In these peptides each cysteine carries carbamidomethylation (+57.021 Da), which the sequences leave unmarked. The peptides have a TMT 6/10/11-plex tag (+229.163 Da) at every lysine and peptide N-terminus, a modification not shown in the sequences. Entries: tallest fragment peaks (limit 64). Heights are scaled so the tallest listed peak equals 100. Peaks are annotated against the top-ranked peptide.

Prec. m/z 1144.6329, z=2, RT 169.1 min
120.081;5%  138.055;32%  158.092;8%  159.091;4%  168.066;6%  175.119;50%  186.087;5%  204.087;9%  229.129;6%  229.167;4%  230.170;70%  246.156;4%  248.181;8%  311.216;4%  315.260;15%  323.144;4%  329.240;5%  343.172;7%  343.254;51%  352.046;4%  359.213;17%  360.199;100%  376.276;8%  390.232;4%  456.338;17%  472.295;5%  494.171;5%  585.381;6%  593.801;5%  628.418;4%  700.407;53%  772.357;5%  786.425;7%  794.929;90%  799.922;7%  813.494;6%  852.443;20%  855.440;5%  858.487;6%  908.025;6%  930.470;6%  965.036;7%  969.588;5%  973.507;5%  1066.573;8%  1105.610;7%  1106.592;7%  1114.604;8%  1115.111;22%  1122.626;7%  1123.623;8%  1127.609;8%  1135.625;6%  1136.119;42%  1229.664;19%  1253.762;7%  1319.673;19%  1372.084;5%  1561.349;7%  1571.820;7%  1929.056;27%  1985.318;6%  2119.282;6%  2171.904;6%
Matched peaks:
120.081 → imm. F
158.092 → y1-17
175.119 → y1
186.087 → int(AN)
229.129 → y2-17
230.170 → cleaved tag
246.156 → y2
315.260 → a1
343.172 → y3-17
343.254 → b1
360.199 → y3
456.338 → b2
585.381 → b3
700.407 → b4
772.357 → y7-17
786.425 → y14-17^2+
794.929 → y14^2+
813.494 → b5
852.443 → y15^2+
965.036 → b15^2+
969.588 → b6
973.507 → y17^2+
1135.625 → p-18^2+
1136.119 → p-17^2+
1319.673 → y12
1571.820 → y14-17
1929.056 → b15
Candidates:
#1 IIEDLRAQIFANTVDNAR 0.99
PTMs: only the fixed ones
Elemental formula: C97[13C]4H167N28[15N]O31
Bond coverage: 9 of 17
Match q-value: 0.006
Protein match: Keratin, type I cytoskeletal 18 (KRT18, P05783)
Organism: Homo sapiens
Precursor neutral mass: 2287.251 Da
Order not shown by the fragments: A7-D15

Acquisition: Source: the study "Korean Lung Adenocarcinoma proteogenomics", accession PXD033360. Taxonomy: Homo sapiens. Sample conditions: material: lung tissue; clinical group: never-smoker lung adenocarcinoma without EGFR or ALK alteration; extract: tryptic peptides, high-pH reversed-phase fraction, global proteome; fraction: 14. For digestion, trypsin was used. The instrument was Q Exactive, and the fragmentation method was HCD.